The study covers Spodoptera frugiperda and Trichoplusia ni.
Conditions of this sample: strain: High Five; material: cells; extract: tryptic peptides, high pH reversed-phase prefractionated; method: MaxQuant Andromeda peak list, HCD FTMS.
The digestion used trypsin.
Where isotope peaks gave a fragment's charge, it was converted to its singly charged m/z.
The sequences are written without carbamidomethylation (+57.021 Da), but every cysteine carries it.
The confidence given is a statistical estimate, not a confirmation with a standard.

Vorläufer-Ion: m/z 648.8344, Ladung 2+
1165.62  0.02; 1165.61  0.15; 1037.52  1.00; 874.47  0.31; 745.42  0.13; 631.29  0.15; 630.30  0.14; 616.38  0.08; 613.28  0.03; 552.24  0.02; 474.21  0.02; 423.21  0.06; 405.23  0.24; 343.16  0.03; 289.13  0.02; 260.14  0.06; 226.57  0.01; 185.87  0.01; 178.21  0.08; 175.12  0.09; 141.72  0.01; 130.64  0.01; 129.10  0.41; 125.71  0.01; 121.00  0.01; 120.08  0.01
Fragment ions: y(1) +R (175.12); y(5) (616.38); y(6) +E (745.42); y(7) +E (874.47); y(8) +Y (1037.52); y(9) +K (1165.62); b(2) +MK (260.14); b(3) +Y (423.21); b(4) +E (552.24)
Interpretation: MKYEETVLQR, high, 99%
Monoisotopic mass: 1295.6544 Da
Intensity explained: 57%
Bonds covered: 6 of 9
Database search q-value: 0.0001
Precursor neutral mass: 1295.654 Da